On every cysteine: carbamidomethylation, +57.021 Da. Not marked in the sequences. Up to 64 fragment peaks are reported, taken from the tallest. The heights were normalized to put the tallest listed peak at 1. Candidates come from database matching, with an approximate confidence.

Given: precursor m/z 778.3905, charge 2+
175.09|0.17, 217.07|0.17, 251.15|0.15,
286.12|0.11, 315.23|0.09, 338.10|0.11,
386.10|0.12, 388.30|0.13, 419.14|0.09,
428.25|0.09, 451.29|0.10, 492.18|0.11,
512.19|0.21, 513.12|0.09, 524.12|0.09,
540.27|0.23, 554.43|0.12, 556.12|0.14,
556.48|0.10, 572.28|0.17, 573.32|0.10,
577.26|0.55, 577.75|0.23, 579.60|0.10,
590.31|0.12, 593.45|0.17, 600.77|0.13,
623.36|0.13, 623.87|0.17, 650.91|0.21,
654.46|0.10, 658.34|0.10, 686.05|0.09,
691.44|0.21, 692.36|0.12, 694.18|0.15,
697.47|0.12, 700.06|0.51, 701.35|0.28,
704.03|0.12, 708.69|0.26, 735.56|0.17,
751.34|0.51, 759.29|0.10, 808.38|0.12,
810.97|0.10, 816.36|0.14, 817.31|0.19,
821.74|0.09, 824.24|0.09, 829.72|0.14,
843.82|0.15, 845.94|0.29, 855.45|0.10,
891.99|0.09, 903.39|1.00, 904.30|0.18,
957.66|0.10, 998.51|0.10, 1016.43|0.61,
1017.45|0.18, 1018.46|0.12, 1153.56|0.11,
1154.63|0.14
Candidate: TDSVHLSDEAIAAAR
Probability correct: 0.99
Theoretical neutral mass: 1554.7638 Da | From protein: DNA topoisomerase 1 (topA, Q11AC4) | Position in protein: 323-337 | Organism: Trichodesmium erythraeum | Precursor neutral mass: 1554.766 Da
Marked peaks:
m/z 175.09: y1
m/z 217.07: b2
m/z 286.12: b3-H2O
m/z 388.30: y4
m/z 512.19: a5
m/z 540.27: b5
m/z 572.28: y6
m/z 577.26: y11 2+
m/z 701.35: y7
m/z 816.36: y8
m/z 855.45: b8
m/z 903.39: y9
m/z 904.30: y9 iso1
m/z 998.51: y10-H2O
m/z 1016.43: y10
m/z 1017.45: y10 iso1
m/z 1153.56: y11

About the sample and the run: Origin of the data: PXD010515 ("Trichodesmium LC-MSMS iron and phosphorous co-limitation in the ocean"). Species: Trichodesmium erythraeum IMS101. Recorded for this sample: strain: IMS101. Enzymatic digestion was performed using trypsin. Instrument: Orbitrap Fusion. MS2 resolution: low (0.5 m/z tolerance).